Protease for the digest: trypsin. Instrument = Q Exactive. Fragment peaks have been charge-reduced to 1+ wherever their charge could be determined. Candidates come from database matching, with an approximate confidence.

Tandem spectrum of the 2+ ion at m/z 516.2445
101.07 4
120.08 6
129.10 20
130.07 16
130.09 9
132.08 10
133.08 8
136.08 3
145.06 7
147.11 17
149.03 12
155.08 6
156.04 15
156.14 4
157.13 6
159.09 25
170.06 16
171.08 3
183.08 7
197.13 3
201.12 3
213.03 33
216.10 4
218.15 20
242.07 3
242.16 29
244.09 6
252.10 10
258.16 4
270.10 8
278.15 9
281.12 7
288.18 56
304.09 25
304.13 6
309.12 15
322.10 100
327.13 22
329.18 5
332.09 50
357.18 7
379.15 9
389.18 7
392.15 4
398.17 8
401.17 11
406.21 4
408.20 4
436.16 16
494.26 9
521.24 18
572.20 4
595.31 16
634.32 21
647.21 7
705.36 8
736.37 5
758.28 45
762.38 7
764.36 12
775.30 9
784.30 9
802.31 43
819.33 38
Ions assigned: 147.11 (y1), 278.15 (y2), 406.21 (y3), 521.24 (y4), 634.32 (y5), 705.36 (y6), 762.38 (y7), 183.08 (b2), 270.10 (b3), 327.13 (b4), 398.17 (b5), 129.10 (y1-H2O), 130.09 (y1-NH3), 389.18 (y3-NH3), 252.10 (b3-H2O), 309.12 (b4-H2O), 155.08 (a2), 101.07 (imm Q)
Top candidate: (-17.03)-QASGALDQMK
ID confidence: firm, 99%
Molecular formula: C42H70N12O16S
Intensity explained: 21%
Precursor neutral mass: 1030.474 Da
Order not shown by the fragments: Q1-A2